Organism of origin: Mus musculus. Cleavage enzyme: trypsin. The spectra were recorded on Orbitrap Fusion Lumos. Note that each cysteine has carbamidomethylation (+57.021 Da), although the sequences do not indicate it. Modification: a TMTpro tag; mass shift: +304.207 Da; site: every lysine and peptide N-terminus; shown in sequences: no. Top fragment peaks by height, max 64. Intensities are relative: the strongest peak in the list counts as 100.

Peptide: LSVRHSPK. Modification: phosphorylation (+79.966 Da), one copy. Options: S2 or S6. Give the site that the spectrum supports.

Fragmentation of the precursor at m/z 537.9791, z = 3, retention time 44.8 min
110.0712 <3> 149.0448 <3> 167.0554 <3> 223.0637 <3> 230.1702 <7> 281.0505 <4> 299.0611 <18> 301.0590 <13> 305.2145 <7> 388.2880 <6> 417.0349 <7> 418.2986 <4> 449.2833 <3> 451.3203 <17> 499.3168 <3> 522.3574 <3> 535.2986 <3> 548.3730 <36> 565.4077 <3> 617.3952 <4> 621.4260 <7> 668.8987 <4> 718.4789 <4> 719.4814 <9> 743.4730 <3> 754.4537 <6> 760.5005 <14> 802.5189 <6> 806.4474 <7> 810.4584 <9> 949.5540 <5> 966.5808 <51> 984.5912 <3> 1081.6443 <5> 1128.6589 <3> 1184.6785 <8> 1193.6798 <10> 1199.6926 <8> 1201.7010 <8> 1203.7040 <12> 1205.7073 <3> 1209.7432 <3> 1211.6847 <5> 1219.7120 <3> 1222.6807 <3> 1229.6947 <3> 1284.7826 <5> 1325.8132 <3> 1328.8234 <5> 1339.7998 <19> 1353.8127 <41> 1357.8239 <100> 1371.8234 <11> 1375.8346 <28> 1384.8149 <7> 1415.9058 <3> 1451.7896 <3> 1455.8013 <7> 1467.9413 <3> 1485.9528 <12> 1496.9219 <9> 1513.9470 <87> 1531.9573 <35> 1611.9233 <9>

Compatible with b5(2+) at 449.2833 and b4 at 760.5005: S6. Not compatible: S2. The modification is on S6: LSVRHS[Phospho]PK.

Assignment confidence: firm
Fragment matches: immonium H at 110.0712; intact tag at 305.2145; b1 at 418.2986; b5(2+) at 449.2833; y1 at 451.3203; y2 at 548.3730; y3-98 at 617.3952; b4-17 at 743.4730; y4-98 at 754.4537; b4 at 760.5005; b6-98 at 966.5808; prec at 1611.9233